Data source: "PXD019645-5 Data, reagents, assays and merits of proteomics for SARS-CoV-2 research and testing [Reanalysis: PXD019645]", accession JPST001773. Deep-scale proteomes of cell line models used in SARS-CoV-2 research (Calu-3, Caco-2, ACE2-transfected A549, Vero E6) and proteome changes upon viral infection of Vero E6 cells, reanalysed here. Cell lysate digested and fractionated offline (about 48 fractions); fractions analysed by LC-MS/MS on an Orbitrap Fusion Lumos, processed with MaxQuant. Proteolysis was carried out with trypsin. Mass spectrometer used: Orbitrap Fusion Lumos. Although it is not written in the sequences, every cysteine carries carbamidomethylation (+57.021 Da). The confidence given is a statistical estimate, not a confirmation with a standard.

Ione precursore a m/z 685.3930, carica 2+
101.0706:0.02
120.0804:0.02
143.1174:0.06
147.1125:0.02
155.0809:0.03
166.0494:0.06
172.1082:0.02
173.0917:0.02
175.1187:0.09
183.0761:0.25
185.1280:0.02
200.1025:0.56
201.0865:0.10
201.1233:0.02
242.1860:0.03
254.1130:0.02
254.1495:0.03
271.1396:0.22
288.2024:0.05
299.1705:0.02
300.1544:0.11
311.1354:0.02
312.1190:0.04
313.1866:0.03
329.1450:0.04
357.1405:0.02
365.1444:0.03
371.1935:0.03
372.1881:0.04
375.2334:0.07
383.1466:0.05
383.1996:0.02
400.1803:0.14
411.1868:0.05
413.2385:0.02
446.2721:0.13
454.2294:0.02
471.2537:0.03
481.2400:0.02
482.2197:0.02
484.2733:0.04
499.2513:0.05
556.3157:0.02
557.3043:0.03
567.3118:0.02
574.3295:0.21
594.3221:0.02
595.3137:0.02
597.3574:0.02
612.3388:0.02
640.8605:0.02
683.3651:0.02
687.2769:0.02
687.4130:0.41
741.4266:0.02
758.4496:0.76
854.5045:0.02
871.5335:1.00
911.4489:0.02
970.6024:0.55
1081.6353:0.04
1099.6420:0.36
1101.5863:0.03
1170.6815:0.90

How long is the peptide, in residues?
Peptide length = 13 residues.

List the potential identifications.
AQAEVLALQASLR
Estimated confidence: 99%

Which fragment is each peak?
101.0706: Imm-Q; 172.1082: a2; 173.0917: internal AE-CO; 175.1187: y1; 183.0761: b2-NH3; 185.1280: internal LA; 200.1025: b2; 201.0865: internal AE; 201.1233: internal SL; 254.1130: b3-NH3; 271.1396: b3; 288.2024: y2; 300.1544: internal AEV; 311.1354: internal QAE-H2O; 313.1866: internal ALQ; 329.1450: internal QAE; 372.1881: a4; 375.2334: y3; 400.1803: b4; 413.2385: internal AEVL; 446.2721: y4; 471.2537: a5; 481.2400: b5-H2O; 482.2197: b5-NH3; 499.2513: b5; 556.3157: y5-H2O; 557.3043: y5-NH3; 574.3295: y5; 594.3221: b6-H2O; 612.3388: b6; 683.3651: b7; 687.4130: y6; 741.4266: y7-NH3; 758.4496: y7; 854.5045: y8-NH3; 871.5335: y8; 970.6024: y9; 1081.6353: y10-H2O; 1099.6420: y10; 1170.6815: y11